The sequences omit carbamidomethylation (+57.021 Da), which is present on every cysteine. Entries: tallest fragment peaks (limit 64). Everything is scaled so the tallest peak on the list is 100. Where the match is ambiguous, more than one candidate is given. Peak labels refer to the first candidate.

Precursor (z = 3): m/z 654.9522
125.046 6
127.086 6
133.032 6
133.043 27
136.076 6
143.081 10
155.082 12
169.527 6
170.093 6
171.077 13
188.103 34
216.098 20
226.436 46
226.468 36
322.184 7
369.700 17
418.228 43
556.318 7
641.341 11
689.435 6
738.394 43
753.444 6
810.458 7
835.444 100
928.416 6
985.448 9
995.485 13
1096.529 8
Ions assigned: 322.184 (y2); 641.341 (y5); 738.394 (y6); 369.700 (y6^2); 835.444 (y7); 418.228 (y7^2); 995.485 (y8); 1096.529 (y9); 216.098 (b2); 188.103 (a2); 127.086 (internal PG-CO); 155.082 (internal PG); 133.043 (Imm-C(cam)); 136.076 (Imm-Y)
Call: NTPGSYSCTCPPGYVFR
Match probability: 90%
Mods: only the fixed ones
Chemical formula: C85H123N23O27S2
Theoretical neutral mass: 1961.8400 Da
Explained intensity: 67%
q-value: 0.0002
Protein match: Fibrillin-2 (FBN2, P35556)
Residues: 828-844
Protein's organism: Homo sapiens
Order not shown by the fragments: N1-T2, P3-C8, G13-V15, F16-R17

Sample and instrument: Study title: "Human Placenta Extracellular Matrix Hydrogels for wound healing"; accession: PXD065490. Derived from Homo sapiens. The sample: material: decellularized placental extracellular matrix. Proteins were proteolysed with trypsin. The peptides were measured on Orbitrap Exploris 480.